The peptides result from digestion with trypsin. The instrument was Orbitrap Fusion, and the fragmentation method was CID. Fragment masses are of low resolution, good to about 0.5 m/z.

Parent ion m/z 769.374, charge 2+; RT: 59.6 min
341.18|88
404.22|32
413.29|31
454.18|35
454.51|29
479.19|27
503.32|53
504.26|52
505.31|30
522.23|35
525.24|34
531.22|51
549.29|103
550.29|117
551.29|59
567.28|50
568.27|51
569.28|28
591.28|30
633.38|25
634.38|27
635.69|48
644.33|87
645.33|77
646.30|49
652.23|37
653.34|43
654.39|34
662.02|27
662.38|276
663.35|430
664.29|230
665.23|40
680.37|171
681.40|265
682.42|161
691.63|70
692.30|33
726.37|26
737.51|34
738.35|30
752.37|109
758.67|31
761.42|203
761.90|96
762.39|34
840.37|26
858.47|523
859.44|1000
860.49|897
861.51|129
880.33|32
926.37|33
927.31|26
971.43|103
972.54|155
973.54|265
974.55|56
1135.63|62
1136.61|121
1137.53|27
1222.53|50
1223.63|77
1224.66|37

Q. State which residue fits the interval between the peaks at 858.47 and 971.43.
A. The peaks are 112.96 apart, matching leucine or isoleucine (L/I) with residue mass 113.08.

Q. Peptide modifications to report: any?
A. No.

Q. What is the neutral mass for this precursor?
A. A neutral mass of 1536.733 Da follows from (m/z − 1.00728) × 2.

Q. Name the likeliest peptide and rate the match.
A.
* ASGTSYLPEETVQR - 99%

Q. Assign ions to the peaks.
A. y4 at 503.32, y6 at 761.42, y7 at 858.47, y8 at 971.43, b5 at 404.22, b6 at 567.28, b7 at 680.37, b11 at 1136.61, y7-H2O at 840.37, y12-H2O 2+ at 681.40, b6-H2O at 549.29, b6-NH3 at 550.29, b7-H2O at 662.38, b11 M+1 at 1137.53

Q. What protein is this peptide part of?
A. Ferredoxin--nitrite reductase, chloroplastic (AB1Y20_004709, A0AB34IXA9), residues 62 to 75.